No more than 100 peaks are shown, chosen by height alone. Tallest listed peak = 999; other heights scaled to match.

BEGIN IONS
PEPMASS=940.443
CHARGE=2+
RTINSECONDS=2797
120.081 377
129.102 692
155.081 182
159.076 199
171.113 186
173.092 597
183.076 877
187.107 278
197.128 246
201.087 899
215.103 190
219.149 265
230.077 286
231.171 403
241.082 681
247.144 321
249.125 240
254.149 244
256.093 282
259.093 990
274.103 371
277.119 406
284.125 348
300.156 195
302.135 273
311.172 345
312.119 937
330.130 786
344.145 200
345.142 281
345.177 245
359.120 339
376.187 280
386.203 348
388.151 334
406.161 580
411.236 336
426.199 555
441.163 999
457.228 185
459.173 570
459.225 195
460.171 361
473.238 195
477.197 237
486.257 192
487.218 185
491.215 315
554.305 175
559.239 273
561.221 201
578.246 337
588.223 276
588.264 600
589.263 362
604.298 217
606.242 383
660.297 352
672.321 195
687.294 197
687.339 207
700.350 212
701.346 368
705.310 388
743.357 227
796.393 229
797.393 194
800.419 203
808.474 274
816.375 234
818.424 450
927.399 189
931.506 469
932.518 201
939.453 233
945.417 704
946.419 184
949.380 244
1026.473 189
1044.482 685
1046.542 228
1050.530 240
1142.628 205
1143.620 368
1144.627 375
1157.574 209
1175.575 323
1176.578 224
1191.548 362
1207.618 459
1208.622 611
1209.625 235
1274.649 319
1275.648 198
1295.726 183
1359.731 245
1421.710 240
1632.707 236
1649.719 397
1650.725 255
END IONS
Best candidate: EAEEFVEDIKDAASDVL 99%
PTMs: none | Molecular formula: C81H126N18O33 | Species: Prevotella intermedia | Neutral mass: 1878.871 Da
What each peak is:
imm. F 120.081
a2 173.092
b2-H2O 183.076
b2 201.087
y2 231.171
int(ASD-H2O) 256.093
int(ASD) 274.103
a3 302.135
b3-H2O 312.119
b3 330.130
int(VED) 344.145
int(DAAS) 345.142
int(EFV) 376.187
int(KDAA) 386.203
int(EEF-H2O) 388.151
int(EEF) 406.161
b4-H2O 441.163
int(VEDI) 457.228
b4 459.173
int(AEEF) 477.197
y5-H2O 486.257
int(FVED) 491.215
a5 578.246
b5 606.242
y7-H2O 672.321
b6-H2O 687.294
b6 705.310
y8-H2O 800.419
y8 818.424
y9 931.506
b8 949.380
y10 1046.542
y11-H2O 1157.574
y11 1175.575
y11 13C 1176.578
y12 1274.649
y12 13C 1275.648
y13 1421.710
b15 1649.719
b15 13C 1650.725

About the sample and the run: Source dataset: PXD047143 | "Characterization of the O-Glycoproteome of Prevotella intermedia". The origin of the sample is Prevotella intermedia ATCC 25611 = DSM 20706. Experimental condition: strain: ATCC 25611. The peptides result from digestion with trypsin. Run on Orbitrap Fusion Lumos.